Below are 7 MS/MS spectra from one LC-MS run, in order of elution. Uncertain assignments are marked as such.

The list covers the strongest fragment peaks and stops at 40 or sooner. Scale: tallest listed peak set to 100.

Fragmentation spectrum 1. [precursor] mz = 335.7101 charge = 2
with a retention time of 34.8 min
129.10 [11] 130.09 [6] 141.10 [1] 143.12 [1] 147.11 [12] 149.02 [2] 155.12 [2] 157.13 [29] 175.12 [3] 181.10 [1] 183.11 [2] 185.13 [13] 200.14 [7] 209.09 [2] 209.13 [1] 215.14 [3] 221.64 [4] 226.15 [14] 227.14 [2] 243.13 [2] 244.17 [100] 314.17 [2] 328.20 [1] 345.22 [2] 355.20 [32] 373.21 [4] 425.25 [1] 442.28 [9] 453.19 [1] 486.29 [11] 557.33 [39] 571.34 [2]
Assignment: no confident match

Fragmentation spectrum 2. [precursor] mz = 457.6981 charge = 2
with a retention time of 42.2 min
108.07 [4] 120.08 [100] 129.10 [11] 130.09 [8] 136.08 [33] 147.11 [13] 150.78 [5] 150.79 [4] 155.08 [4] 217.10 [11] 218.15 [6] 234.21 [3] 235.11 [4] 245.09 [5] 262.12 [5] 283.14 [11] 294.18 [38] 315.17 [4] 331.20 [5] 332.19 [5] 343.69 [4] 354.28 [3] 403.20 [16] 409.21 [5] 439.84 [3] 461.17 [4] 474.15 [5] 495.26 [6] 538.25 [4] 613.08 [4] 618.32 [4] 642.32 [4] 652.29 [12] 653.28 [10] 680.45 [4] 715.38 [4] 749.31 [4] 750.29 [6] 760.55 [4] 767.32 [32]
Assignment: unidentified

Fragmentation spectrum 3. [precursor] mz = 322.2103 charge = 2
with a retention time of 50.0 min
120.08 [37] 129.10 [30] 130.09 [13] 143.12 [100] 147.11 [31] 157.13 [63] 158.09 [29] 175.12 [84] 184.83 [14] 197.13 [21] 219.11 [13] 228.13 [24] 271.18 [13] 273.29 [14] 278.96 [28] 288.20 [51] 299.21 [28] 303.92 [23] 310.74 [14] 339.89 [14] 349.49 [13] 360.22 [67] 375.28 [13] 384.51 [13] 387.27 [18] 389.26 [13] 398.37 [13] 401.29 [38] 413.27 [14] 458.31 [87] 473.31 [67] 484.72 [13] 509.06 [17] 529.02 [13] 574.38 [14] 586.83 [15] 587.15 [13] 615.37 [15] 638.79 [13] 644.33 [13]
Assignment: not identified

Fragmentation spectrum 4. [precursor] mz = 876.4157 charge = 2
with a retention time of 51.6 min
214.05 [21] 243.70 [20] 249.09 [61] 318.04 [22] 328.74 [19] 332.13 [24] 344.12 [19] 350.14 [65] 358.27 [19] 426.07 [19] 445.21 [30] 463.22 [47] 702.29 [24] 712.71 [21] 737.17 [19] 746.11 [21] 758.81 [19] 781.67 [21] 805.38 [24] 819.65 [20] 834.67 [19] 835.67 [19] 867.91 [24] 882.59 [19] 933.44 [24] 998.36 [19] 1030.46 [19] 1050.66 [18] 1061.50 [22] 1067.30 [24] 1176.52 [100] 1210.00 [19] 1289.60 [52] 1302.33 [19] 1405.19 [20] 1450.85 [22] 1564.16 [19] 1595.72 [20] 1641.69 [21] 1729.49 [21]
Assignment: not identified

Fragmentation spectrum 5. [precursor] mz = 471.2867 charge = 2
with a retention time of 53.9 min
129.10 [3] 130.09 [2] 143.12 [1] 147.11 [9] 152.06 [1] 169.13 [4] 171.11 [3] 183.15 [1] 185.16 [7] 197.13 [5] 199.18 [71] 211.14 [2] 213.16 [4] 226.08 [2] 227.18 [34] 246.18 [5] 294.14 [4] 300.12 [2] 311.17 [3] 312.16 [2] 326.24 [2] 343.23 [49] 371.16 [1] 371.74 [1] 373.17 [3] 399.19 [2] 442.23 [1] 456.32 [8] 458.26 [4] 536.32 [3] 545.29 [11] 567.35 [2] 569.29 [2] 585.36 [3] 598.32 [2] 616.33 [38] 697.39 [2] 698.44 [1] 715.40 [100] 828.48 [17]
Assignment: not identified

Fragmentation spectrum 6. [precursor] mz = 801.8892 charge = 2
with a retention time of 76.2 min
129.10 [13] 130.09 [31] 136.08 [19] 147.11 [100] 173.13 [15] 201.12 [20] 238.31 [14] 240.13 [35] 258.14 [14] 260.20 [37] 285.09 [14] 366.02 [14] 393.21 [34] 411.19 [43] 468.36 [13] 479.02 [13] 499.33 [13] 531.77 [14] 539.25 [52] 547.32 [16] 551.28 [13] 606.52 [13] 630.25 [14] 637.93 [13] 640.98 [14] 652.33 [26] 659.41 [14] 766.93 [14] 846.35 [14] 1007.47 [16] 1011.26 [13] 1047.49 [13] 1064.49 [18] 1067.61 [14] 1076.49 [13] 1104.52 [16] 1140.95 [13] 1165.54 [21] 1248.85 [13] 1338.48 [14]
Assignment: unidentified

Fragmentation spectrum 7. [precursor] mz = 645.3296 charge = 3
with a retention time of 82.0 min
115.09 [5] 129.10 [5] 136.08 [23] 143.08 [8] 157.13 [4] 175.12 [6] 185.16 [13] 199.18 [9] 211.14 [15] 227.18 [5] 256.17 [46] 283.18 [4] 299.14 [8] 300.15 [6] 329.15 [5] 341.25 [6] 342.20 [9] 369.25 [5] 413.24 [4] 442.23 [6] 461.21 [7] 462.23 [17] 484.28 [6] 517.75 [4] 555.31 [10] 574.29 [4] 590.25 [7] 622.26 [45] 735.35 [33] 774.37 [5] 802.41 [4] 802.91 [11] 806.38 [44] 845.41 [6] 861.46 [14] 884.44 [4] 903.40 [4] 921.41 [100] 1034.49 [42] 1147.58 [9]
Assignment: none found

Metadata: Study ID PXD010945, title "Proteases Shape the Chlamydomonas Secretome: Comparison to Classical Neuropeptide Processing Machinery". Derived from Chlamydomonas reinhardtii. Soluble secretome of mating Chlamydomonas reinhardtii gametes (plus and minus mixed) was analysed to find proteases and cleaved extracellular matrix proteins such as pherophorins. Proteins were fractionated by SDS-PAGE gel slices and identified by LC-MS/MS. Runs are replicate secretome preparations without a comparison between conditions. Experimental condition: material: soluble secretome of mating gametes; extract: SDS-PAGE gel slice, tryptic digest. The protein sample was treated with trypsin for digestion. The experiment used Orbitrap Fusion as its mass spectrometer.